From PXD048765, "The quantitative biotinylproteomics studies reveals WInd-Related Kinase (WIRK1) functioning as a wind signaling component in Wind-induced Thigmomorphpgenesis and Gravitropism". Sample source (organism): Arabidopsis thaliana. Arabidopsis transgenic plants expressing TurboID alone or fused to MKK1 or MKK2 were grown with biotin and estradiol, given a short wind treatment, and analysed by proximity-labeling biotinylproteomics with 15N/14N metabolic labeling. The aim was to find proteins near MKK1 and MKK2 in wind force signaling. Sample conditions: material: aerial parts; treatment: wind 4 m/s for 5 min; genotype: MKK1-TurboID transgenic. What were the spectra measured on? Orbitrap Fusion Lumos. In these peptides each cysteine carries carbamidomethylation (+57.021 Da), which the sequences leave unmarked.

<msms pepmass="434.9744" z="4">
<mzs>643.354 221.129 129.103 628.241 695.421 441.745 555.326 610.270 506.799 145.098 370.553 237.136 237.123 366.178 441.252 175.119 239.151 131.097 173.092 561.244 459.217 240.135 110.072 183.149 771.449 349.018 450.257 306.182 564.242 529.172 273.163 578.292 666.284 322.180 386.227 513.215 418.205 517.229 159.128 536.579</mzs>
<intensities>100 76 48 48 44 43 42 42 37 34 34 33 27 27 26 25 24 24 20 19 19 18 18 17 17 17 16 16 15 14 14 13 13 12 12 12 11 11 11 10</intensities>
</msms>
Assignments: y1 +R at 175.119, y3 +QD at 418.205, y5 +PK at 643.354, y5 2+ at 322.180, y6 +K at 771.449, y6 2+ at 386.227, y7 2+ +Q at 450.257, y8 2+ +L at 506.799, y9 2+ +P at 555.326, y9 3+ at 370.553, b2 +VH at 237.136, b3 +E at 366.178, b4 +M[+15.9949] at 513.215, b5 +D at 628.241, y7-H2O 2+ at 441.252, y7-NH3 2+ at 441.745, b5-CH4SO at 564.242, int HEM[+15.9949]D at 529.172, imm H at 110.072
Candidates, best first:
1. VHEM[+15.9949]DPLQKPKQDR	confident
Modifications: oxidation on M4 | Calculated monoisotopic mass: 1735.8676 Da | Mass error: +0.5 ppm